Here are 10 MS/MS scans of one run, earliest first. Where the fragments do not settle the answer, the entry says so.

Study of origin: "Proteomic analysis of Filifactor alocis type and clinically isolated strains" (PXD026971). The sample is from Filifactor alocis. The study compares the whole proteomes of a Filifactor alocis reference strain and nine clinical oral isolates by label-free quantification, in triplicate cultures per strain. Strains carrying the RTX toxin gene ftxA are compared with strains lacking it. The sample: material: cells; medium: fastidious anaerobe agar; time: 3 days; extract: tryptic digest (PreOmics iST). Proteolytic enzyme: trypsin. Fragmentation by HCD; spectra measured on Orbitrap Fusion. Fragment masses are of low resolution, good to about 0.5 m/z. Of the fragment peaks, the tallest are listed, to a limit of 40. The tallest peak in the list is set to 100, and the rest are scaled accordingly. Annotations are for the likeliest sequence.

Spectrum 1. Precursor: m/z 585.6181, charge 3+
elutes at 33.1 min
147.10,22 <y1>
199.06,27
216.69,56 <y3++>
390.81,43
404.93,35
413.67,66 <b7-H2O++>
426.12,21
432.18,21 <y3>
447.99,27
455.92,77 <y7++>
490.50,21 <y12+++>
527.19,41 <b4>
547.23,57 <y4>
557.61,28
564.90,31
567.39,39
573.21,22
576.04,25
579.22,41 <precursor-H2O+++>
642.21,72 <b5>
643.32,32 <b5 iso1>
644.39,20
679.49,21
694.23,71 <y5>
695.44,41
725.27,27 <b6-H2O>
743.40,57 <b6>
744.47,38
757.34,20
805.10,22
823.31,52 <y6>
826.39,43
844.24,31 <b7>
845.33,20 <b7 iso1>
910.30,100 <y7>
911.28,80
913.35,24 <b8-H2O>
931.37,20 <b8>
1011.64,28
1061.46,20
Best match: RQIEDTTSEFDREK via the M+1 peak
Chance of being right: 99%
Chemical formula: C72H116N22O29
Calculated monoisotopic mass: 1752.8279 Da
Bond coverage: 10 of 13
Protein: Chaperonin GroEL (groEL, D6GT67)

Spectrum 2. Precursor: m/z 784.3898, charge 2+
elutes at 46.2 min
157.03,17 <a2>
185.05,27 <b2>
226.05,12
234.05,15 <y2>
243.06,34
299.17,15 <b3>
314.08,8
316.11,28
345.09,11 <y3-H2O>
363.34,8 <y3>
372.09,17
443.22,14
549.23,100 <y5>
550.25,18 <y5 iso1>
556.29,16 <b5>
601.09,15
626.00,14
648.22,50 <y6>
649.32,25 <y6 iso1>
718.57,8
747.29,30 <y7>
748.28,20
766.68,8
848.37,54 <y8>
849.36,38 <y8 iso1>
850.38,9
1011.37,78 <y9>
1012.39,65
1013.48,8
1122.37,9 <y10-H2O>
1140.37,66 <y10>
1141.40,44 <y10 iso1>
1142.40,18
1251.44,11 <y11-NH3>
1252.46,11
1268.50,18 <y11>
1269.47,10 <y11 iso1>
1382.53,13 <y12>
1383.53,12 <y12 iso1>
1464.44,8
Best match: IANQEYTVVGEESK via the M+1 peak
Chance of being right: 99%
Chemical formula: C67H107N17O26
Calculated monoisotopic mass: 1565.7573 Da
Bond coverage: 10 of 13
Protein: Cell division protein ZapA (HMPREF0389_00121, D6GRB6)

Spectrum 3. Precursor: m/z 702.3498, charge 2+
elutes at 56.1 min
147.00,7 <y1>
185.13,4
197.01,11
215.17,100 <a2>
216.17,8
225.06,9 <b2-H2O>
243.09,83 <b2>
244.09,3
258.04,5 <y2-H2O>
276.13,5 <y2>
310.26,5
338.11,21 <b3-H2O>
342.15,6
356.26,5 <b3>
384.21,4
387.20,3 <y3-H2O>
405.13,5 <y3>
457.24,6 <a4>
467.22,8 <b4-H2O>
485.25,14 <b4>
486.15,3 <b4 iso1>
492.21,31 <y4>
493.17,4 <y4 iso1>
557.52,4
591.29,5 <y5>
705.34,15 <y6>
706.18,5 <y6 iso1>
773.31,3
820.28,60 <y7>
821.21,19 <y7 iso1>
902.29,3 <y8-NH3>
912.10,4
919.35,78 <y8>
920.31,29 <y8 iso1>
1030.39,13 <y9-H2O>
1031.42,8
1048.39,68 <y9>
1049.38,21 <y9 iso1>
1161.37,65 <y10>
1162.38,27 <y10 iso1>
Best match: EILEVN(deam)NVSEEK
Chance of being right: 70%
Other candidates: EILEVNN(deam)VSEEK (30%)
Protein: 2,4-diaminopentanoate dehydrogenase C-terminal domain-containing protein (HMPREF0389_01077, D6GQV1)

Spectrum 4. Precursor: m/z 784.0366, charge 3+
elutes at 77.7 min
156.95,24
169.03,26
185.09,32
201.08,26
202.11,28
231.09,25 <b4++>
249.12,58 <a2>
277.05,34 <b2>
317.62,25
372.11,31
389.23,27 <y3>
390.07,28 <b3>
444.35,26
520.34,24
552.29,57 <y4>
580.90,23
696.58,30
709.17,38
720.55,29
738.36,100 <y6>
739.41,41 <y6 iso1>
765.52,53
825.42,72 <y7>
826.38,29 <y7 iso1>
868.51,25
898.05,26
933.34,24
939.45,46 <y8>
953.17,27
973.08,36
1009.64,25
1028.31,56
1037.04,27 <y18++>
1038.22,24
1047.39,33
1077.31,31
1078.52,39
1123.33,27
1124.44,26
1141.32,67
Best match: EFLADKFEDIDSNSGEYITR via the M+1 peak
Chance of being right: 90%
Chemical formula: C103H153N25O38
Calculated monoisotopic mass: 2348.0808 Da
Bond coverage: 8 of 19
Protein: Penicillin-binding protein, transpeptidase domain protein (HMPREF0389_00555, D6GSJ7)

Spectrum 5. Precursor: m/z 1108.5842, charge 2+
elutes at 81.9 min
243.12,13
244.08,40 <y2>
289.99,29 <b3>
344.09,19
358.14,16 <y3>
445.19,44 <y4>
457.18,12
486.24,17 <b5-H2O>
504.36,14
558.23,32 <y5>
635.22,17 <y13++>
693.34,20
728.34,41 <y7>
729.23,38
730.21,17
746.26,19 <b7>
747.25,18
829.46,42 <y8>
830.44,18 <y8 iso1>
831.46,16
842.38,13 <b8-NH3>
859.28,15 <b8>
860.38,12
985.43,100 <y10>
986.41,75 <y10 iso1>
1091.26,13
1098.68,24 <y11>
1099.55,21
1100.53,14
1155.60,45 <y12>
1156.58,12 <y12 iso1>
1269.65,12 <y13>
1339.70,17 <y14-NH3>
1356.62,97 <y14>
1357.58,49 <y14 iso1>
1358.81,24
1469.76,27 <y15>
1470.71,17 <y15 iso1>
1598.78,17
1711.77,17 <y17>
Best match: SSDITNQISNGIGVTGIISNPK via the M+1 peak
Chance of being right: 99%
Chemical formula: C93H159N27O35
Calculated monoisotopic mass: 2214.1492 Da
Bond coverage: 14 of 21
Protein: YbbR-like protein (HMPREF0389_00367, D6GS11)

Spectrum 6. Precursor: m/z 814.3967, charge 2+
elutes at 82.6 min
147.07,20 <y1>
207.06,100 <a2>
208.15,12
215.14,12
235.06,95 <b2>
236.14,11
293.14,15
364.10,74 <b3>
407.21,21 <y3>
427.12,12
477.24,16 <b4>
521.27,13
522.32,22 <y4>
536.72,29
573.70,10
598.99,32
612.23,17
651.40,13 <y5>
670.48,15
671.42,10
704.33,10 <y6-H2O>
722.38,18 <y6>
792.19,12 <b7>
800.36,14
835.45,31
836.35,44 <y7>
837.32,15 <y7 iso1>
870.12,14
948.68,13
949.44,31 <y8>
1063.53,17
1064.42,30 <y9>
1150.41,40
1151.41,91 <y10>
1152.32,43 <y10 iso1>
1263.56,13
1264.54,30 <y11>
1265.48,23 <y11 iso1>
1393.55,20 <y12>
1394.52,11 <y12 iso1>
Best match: AYELSDINAEN(deam)FIK
Chance of being right: 95%
Chemical formula: C73H110N16O26
Calculated monoisotopic mass: 1626.7777 Da
Bond coverage: 11 of 13
Protein: Copper amine oxidase domain protein (HMPREF0389_01225, D6GSY8)

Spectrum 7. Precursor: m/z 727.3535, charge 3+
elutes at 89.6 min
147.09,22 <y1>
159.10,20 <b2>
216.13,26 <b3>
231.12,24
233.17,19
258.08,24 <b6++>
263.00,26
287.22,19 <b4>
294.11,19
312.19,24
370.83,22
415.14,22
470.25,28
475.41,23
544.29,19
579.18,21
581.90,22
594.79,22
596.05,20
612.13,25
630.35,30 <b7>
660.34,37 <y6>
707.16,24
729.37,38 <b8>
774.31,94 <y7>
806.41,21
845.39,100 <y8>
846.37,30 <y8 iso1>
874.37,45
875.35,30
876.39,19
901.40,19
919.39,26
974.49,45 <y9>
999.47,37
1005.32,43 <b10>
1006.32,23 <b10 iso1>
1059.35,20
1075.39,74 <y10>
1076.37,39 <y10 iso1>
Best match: SAGAEVDVFEVTEANADDVLK via the M+1 peak
Chance of being right: 99%
Chemical formula: C93H147N23O37
Calculated monoisotopic mass: 2178.0328 Da
Bond coverage: 13 of 20
Protein: Flavodoxin (HMPREF0389_00549, D6GSJ1)

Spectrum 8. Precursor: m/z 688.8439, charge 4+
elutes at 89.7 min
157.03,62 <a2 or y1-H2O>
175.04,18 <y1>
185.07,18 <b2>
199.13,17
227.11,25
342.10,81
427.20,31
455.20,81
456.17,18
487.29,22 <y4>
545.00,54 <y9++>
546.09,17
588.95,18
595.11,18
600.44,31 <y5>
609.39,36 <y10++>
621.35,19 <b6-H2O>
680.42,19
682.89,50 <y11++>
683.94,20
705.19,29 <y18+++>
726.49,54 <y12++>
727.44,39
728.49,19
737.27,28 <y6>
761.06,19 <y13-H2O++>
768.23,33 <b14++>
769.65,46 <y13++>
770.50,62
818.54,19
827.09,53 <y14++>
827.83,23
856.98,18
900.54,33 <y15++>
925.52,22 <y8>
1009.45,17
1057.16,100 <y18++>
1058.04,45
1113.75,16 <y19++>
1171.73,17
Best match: AIPEDIPSEFNSSFEYGMHLALKR via the M+1 peak
Chance of being right: 99%
Chemical formula: C124H187N31O38S
Calculated monoisotopic mass: 2750.3374 Da
Bond coverage: 15 of 23
Protein: Transporter gate domain protein (HMPREF0389_01350, D6GTB2)

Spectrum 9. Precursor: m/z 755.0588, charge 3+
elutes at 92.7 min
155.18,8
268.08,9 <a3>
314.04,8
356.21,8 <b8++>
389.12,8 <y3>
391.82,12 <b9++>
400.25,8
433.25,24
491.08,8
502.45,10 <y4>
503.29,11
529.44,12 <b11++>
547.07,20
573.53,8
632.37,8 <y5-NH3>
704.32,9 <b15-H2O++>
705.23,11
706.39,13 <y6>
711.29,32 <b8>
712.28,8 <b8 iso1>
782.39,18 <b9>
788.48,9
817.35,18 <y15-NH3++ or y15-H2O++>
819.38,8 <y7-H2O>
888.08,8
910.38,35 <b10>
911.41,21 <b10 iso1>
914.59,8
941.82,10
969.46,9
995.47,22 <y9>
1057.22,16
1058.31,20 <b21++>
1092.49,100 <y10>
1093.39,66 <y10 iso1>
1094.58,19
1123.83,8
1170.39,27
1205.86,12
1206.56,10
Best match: AHSSTAGVAQFLPSAMGFLIEK via the M+1 peak
Chance of being right: 90%
Chemical formula: C102H160N26O30S
Calculated monoisotopic mass: 2261.1514 Da
Bond coverage: 10 of 21
Protein: Phosphoglycerate kinase (pgk, D6GSK8)

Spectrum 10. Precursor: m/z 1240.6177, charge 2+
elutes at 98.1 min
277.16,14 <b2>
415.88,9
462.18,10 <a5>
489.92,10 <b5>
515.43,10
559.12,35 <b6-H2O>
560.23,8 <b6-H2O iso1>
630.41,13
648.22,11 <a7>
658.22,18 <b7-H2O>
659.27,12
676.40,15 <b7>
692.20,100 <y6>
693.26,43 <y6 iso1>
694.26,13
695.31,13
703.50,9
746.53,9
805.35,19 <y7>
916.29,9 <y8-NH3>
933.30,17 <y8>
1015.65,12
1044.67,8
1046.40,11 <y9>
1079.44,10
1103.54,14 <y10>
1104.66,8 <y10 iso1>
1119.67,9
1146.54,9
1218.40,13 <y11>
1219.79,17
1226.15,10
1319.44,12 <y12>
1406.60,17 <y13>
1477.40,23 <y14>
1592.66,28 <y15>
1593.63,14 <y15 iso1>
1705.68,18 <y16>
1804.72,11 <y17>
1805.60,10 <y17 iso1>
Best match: FEGGVSVVLDASTN(deam)GIQLPMETSK
Chance of being right: 98%
Chemical formula: C107H174N26O39S
Calculated monoisotopic mass: 2479.2152 Da
Bond coverage: 14 of 23
Protein: Basic membrane protein (HMPREF0389_01008, D6GQN3)